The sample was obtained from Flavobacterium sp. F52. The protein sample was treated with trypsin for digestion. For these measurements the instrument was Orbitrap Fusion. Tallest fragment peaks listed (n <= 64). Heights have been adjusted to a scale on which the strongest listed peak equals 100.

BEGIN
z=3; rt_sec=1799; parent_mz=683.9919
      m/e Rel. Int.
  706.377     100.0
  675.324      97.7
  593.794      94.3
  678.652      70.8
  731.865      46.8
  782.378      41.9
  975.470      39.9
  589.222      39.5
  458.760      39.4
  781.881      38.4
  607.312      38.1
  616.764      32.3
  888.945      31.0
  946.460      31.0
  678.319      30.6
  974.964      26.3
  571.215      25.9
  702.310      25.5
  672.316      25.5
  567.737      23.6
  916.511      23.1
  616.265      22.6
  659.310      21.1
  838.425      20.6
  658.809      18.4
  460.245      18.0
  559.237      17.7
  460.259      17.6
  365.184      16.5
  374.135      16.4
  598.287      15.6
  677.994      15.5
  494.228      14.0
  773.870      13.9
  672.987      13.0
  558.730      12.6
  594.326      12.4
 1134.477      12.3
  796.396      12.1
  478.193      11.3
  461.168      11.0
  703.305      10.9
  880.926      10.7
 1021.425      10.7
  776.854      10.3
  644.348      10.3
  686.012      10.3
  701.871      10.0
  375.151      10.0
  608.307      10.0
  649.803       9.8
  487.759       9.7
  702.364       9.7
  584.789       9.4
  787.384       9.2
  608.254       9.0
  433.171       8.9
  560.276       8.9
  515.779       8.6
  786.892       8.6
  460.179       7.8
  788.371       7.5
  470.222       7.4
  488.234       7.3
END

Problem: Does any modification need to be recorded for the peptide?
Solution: Yes, it has carbamidomethylation on C6.

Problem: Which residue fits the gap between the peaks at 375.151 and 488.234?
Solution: The separation is 113.083, consistent with leucine or isoleucine (L/I) at residue mass 113.084.

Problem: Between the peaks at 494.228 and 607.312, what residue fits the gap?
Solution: The distance between the peaks is 113.084, which fits the residue mass of leucine or isoleucine (L/I), 113.084.

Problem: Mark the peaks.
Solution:
365.184 y3
375.151 b4
458.760 y8 2+
470.222 b5-H2O
488.234 b5
494.228 y4
515.779 y9 2+
558.730 b10-H2O 2+
567.737 b10 2+
607.312 y5
616.265 b11 2+
616.764 b11 2+ isotope
644.348 y11 2+
677.994 parent-H2O 3+
678.319 parent-NH3 3+
678.652 parent-NH3 3+ isotope
701.871 y12 2+
706.377 y6
781.881 y13 2+
782.378 y13 2+ isotope
838.425 y14 2+
888.945 y15 2+
916.511 y8
946.460 y16 2+
974.964 y17 2+
975.470 y17 2+ isotope
1134.477 b10

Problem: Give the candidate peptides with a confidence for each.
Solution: TGDTLC(cam)DEKNPIVLESMK (90%)

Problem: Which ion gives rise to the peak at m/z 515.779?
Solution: m/z 515.779 is identified as y9 2+, representing the last 9 residues (NPIVLESMK), charge 2+.

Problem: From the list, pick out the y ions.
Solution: y3, y4, y5, y6, y8, y9, y11, y12, y13, y14, y15, y16 and y17.

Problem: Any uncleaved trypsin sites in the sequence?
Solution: 1 missed, following K9.

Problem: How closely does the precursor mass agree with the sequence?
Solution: The expected m/z is 683.9992, making the error -10.7 ppm.